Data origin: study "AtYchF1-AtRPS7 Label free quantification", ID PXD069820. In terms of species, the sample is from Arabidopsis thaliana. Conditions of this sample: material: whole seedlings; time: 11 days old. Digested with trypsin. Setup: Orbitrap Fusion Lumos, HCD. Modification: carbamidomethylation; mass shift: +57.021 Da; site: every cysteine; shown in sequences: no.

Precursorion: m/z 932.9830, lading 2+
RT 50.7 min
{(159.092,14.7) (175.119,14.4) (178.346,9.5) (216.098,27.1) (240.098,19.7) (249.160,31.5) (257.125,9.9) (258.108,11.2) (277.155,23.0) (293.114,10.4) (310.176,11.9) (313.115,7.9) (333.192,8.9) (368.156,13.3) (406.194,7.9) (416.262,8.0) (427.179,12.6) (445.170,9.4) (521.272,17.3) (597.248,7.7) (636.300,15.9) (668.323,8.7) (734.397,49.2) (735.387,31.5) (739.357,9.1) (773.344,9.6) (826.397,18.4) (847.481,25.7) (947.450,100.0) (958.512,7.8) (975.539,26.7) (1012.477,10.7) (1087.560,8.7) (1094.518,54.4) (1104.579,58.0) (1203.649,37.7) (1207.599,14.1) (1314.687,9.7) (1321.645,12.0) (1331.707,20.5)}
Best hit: LYEQQVEQLGNFQLR
Probability: 0.99
Mods: none
Molecular formula: C83H129N23O26
Calculated monoisotopic mass: 1863.9479 Da
Share of listed intensity explained: 47%
Bond coverage: 10 of 14
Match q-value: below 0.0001
Observed mass: 1863.951 Da
Assigned peaks: 175.119 is y1; 240.098 is int(EQ-H2O); 249.160 is a2; 257.125 is int(QQ); 258.108 is int(EQ); 277.155 is b2; 293.114 is int(YE); 406.194 is b3; 416.262 is y3; 734.397 is y6; 847.481 is y7; 958.512 is y8-NH3; 975.539 is y8; 1087.560 is y9-NH3; 1104.579 is y9; 1203.649 is y10; 1314.687 is y11-NH3; 1331.707 is y11
Likely co-fragmented peptide: SQNDTNLFPDVDSTWK [z=2] - 216.098 is b2; 333.192 is y2; 445.170 is b4; 521.272 is y4; 636.300 is y5; 773.344 is b7; 947.450 is y8; 1094.518 is y9; 1207.599 is y10; 1321.645 is y11